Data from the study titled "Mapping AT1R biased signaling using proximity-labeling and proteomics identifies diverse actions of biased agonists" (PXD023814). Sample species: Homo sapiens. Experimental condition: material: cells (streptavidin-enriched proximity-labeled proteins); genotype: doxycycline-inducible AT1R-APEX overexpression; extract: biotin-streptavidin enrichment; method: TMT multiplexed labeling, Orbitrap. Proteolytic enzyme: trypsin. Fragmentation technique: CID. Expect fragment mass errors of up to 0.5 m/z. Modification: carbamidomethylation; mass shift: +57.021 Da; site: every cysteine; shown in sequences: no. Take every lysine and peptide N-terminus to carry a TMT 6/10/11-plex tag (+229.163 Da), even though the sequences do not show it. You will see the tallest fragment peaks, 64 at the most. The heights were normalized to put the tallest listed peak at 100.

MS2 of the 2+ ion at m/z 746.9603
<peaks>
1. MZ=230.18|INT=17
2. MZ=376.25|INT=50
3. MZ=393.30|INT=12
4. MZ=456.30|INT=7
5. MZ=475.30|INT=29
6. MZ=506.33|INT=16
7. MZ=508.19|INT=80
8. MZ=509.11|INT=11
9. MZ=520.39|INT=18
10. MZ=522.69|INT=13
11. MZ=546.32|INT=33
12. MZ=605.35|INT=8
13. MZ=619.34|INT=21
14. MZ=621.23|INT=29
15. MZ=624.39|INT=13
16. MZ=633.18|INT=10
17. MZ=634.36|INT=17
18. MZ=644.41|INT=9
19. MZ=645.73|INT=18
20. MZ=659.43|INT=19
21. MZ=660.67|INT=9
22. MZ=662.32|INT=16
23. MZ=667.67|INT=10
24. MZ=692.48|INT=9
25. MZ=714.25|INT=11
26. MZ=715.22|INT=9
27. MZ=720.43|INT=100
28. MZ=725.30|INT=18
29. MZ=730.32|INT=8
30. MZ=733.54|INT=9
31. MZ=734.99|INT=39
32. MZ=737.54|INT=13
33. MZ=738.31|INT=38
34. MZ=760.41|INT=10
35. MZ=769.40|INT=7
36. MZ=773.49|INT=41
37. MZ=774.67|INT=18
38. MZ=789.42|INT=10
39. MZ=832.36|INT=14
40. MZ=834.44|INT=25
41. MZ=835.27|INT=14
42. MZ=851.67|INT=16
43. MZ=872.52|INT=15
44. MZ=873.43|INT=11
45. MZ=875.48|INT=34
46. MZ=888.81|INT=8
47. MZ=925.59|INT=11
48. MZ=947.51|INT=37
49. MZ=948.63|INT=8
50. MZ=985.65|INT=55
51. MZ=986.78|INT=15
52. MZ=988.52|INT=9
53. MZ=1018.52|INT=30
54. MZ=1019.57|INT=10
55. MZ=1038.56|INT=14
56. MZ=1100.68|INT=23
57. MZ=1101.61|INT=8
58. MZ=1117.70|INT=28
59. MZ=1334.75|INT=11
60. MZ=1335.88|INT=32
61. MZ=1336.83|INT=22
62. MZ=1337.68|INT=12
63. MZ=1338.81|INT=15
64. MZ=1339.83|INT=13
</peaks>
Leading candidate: YDLVNLAVK (prob. 99%)
Mods: only the fixed ones; Chemical formula: C64[13C]8H119N13[15N]2O18; Precursor error: -0.4 ppm; Explained intensity: 56%; Cleavages seen: 8 of 8; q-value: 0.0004; Organism: Homo sapiens; Residues whose order the peaks leave open: none
Explained peaks:
<peaks>
1. MZ=230.18|INT=17 n/a
2. MZ=376.25|INT=50 y1
3. MZ=393.30|INT=12 b1
4. MZ=456.30|INT=7 n/a
5. MZ=475.30|INT=29 y2
6. MZ=506.33|INT=16 n/a
7. MZ=508.19|INT=80 b2
8. MZ=509.11|INT=11 b2 iso1
9. MZ=520.39|INT=18 n/a
10. MZ=522.69|INT=13 n/a
11. MZ=546.32|INT=33 y3
12. MZ=605.35|INT=8 n/a
13. MZ=619.34|INT=21 n/a
14. MZ=621.23|INT=29 b3
15. MZ=624.39|INT=13 n/a
16. MZ=633.18|INT=10 n/a
17. MZ=634.36|INT=17 n/a
18. MZ=644.41|INT=9 n/a
19. MZ=645.73|INT=18 n/a
20. MZ=659.43|INT=19 y4
21. MZ=660.67|INT=9 n/a
22. MZ=662.32|INT=16 n/a
23. MZ=667.67|INT=10 n/a
24. MZ=692.48|INT=9 n/a
25. MZ=714.25|INT=11 n/a
26. MZ=715.22|INT=9 n/a
27. MZ=720.43|INT=100 b4
28. MZ=725.30|INT=18 n/a
29. MZ=730.32|INT=8 n/a
30. MZ=733.54|INT=9 n/a
31. MZ=734.99|INT=39 n/a
32. MZ=737.54|INT=13 n/a
33. MZ=738.31|INT=38 p-H2O 2+
34. MZ=760.41|INT=10 n/a
35. MZ=769.40|INT=7 n/a
36. MZ=773.49|INT=41 y5
37. MZ=774.67|INT=18 y5 iso1
38. MZ=789.42|INT=10 n/a
39. MZ=832.36|INT=14 n/a
40. MZ=834.44|INT=25 b5
41. MZ=835.27|INT=14 b5 iso1
42. MZ=851.67|INT=16 n/a
43. MZ=872.52|INT=15 y6
44. MZ=873.43|INT=11 n/a
45. MZ=875.48|INT=34 n/a
46. MZ=888.81|INT=8 n/a
47. MZ=925.59|INT=11 n/a
48. MZ=947.51|INT=37 b6
49. MZ=948.63|INT=8 b6 iso1
50. MZ=985.65|INT=55 y7
51. MZ=986.78|INT=15 y7 iso1
52. MZ=988.52|INT=9 n/a
53. MZ=1018.52|INT=30 b7
54. MZ=1019.57|INT=10 b7 iso1
55. MZ=1038.56|INT=14 n/a
56. MZ=1100.68|INT=23 y8
57. MZ=1101.61|INT=8 y8 iso1
58. MZ=1117.70|INT=28 b8
59. MZ=1334.75|INT=11 n/a
60. MZ=1335.88|INT=32 n/a
61. MZ=1336.83|INT=22 n/a
62. MZ=1337.68|INT=12 n/a
63. MZ=1338.81|INT=15 n/a
64. MZ=1339.83|INT=13 n/a
</peaks>